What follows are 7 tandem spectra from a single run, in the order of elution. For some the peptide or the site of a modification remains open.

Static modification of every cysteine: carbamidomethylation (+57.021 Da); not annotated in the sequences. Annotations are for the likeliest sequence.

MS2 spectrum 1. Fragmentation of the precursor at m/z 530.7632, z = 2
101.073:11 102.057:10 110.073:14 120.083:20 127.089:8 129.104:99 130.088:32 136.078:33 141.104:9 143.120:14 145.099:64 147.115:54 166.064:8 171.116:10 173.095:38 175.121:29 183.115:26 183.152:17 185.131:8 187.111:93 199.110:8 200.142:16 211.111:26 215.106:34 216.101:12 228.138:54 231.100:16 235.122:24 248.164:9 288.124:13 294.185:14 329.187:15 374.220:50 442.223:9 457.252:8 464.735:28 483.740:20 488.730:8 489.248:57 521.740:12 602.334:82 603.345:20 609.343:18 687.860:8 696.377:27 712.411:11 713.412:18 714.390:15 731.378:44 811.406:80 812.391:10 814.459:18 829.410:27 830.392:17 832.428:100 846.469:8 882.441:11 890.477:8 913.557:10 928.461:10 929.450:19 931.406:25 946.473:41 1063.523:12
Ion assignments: 147.115 -> y1 | 294.185 -> y2 | 457.252 -> y3 | 931.406 -> y7 | 130.088 -> y1-NH3 | 521.740 -> precursor-NH3++ | 120.083 -> imm. F | 136.078 -> imm. Y
Best candidate: KTEEDYFK picked at isotope +1 [0.50]; else MVNLPEDDK [0.05]; else something else [0.45]
Another sequence also explains some of the peaks.

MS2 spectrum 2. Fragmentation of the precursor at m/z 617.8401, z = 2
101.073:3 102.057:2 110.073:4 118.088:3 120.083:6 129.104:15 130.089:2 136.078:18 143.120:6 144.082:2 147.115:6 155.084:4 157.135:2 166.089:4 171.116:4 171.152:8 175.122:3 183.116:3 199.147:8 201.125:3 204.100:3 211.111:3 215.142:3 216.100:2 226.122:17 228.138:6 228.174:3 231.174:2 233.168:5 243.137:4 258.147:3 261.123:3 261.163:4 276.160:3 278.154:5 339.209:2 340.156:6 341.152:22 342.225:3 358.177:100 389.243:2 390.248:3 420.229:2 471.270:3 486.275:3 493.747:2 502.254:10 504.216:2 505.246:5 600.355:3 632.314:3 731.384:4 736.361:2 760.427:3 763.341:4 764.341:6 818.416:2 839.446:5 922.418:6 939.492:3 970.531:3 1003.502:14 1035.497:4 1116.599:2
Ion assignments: 118.088 -> y1 | 231.174 -> y2 | 228.174 -> b2 | 632.314 -> b6 | 731.384 -> b7 | 818.416 -> b8 | 1003.502 -> b10 | 502.254 -> b10++ | 101.073 -> imm. Q
Best candidate: KVADAM[Oxidation]VSQGIV picked at isotope +1 [0.85]; else something else [0.15]
Backbone bonds with an ion: 6 of 11

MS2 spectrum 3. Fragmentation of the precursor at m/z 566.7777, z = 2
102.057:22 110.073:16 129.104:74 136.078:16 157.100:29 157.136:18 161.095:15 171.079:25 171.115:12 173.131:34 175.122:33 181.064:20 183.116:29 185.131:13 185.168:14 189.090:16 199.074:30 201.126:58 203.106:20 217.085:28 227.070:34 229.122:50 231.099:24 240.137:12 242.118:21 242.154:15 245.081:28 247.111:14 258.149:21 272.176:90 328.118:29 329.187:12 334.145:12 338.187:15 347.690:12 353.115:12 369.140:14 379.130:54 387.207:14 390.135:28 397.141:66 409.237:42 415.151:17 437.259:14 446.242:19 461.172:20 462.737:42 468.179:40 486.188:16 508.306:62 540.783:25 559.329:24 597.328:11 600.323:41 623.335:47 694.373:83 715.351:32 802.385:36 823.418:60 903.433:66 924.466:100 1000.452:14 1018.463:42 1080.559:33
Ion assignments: 175.122 -> y1 | 338.187 -> y2 | 437.259 -> y3 | 600.323 -> y4 | 715.351 -> y5 | 802.385 -> y6 | 903.433 -> y7 | 1018.463 -> y8 | 229.122 -> b2 | 1000.452 -> y8-H2O | 201.126 -> a2 | 136.078 -> imm. Y
Best candidate: LDTSDYVYR picked at isotope +1 [0.99]
Backbone bonds with an ion: 8 of 8

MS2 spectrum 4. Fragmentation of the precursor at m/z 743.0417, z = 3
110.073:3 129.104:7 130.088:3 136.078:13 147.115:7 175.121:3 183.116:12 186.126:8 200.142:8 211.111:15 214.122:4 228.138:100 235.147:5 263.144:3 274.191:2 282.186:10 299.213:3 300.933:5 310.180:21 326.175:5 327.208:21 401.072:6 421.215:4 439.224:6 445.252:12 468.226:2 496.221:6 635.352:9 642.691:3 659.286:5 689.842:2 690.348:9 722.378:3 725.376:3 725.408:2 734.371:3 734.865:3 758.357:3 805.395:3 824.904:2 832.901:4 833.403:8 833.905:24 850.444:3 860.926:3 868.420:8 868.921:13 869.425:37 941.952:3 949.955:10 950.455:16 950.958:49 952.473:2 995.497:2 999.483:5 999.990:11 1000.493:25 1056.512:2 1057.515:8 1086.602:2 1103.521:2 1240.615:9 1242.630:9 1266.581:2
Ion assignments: 147.115 -> y1 | 310.180 -> y2 | 439.224 -> y3 | 635.352 -> y5 | 722.378 -> y6 | 850.444 -> y7 | 1242.630 -> y11 | 690.348 -> y12++ | 805.395 -> y14++ | 833.905 -> y15++ | 869.425 -> y16++ | 950.958 -> y17++ | 1000.493 -> y18++ | 1057.515 -> y19++ | 228.138 -> b2 | 327.208 -> b3 | 129.104 -> y1-H2O | 130.088 -> y1-NH3 | 421.215 -> y3-H2O | 824.904 -> y15-H2O++ | 941.952 -> y17-H2O++ | 211.111 -> b2-NH3 | 200.142 -> a2 | 299.213 -> a3 | 186.126 -> int(NV-CO) | 214.122 -> int(NV) | 235.147 -> int(VY-CO) | 263.144 -> int(VY) | 326.175 -> int(PVE) | 110.073 -> imm. H | 136.078 -> imm. Y
Best candidate: LNVYAGTEHPH[Oxidation]AAQSPVEYK [0.55]; else LNVYAGTEHP[Oxidation]HAAQSPVEYK [0.15]; else something else [0.30]
Same sequence; the site is what is uncertain.

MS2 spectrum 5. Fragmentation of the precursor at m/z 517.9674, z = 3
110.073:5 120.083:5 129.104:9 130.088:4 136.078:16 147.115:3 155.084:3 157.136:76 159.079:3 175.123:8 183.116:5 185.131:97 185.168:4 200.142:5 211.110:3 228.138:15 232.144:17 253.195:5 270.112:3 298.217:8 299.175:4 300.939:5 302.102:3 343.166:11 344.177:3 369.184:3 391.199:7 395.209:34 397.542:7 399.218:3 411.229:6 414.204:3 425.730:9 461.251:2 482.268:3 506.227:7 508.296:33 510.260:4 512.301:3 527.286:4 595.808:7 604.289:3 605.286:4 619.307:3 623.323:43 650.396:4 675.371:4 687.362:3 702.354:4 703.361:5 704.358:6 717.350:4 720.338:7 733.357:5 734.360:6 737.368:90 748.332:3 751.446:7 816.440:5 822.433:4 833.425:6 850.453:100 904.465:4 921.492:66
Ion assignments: 147.115 -> y1 | 650.396 -> y5 | 751.446 -> y6 | 687.362 -> b6 | 129.104 -> y1-H2O | 130.088 -> y1-NH3 | 411.229 -> b4-NH3 | 136.078 -> imm. Y
Best candidate: TTKPVCITYNLLK picked at isotope +1 [0.60]; else something else [0.40]

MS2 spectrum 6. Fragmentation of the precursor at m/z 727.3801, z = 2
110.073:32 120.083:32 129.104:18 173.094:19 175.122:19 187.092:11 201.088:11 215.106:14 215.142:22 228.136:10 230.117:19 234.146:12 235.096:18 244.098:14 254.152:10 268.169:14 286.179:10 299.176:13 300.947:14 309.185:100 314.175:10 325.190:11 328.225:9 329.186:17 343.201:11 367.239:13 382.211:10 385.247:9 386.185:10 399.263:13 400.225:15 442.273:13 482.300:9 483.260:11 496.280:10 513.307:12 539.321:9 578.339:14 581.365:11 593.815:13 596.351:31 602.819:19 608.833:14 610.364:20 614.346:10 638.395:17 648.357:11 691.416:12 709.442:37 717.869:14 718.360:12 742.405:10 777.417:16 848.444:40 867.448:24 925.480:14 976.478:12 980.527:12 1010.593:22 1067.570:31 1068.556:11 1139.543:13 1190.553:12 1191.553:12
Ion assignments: 175.122 -> y1 | 867.448 -> y7 | 980.527 -> y8 | 1067.570 -> y9 | 602.819 -> y10++ | 386.185 -> b3 | 742.405 -> b7 | 593.815 -> y10-H2O++ | 717.869 -> precursor-H2O++ | 718.360 -> precursor-NH3++ | 110.073 -> imm. H | 120.083 -> imm. F
Best candidate: FTHSLGVYEIMR picked at isotope +1 [0.85]; else something else [0.15]
Backbone bonds with an ion: 6 of 11

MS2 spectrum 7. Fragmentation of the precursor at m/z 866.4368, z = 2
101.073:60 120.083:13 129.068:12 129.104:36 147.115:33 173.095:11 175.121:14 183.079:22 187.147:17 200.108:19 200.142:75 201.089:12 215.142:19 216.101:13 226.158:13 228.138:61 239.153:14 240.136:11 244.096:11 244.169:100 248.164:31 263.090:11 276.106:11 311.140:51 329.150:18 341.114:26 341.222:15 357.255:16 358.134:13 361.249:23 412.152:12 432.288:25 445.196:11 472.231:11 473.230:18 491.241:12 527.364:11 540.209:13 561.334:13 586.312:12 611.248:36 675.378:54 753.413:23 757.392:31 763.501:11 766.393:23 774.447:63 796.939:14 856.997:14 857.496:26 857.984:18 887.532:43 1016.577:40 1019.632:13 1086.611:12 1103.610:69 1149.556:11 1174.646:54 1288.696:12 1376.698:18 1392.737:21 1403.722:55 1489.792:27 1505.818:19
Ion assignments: 147.115 -> y1 | 248.164 -> y2 | 361.249 -> y3 | 432.288 -> y4 | 561.334 -> y5 | 675.378 -> y6 | 774.447 -> y7 | 887.532 -> y8 | 1016.577 -> y9 | 1103.610 -> y10 | 1174.646 -> y11 | 1288.696 -> y12 | 1403.722 -> y13 | 766.393 -> y14++ | 201.089 -> b2 | 329.150 -> b3 | 129.104 -> y1-H2O | 757.392 -> y14-H2O++ | 183.079 -> b2-H2O | 311.140 -> b3-H2O | 540.209 -> b5-H2O | 611.248 -> b6-H2O | 173.095 -> a2 | 187.147 -> int(LT-CO) | 200.108 -> int(AQ) | 215.142 -> int(LT) | 216.101 -> int(QN[Deamidated]-CO) | 244.096 -> int(QN[Deamidated]) | 101.073 -> imm. Q
Best candidate: EAQN[Deamidated]NASEIVNEALTK [0.95]; else EAQNN[Deamidated]ASEIVNEALTK [0.05]
Same sequence; the site is what is uncertain.
Backbone bonds with an ion: 14 of 15

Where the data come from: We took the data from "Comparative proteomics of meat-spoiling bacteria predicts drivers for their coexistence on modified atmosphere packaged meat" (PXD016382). Experimental condition: material: bacterial cells; medium: meat simulation medium; time: exponential growth phase. Peptides were produced with trypsin as the protease. Recorded with HCD fragmentation (instrument: Q Exactive HF-X).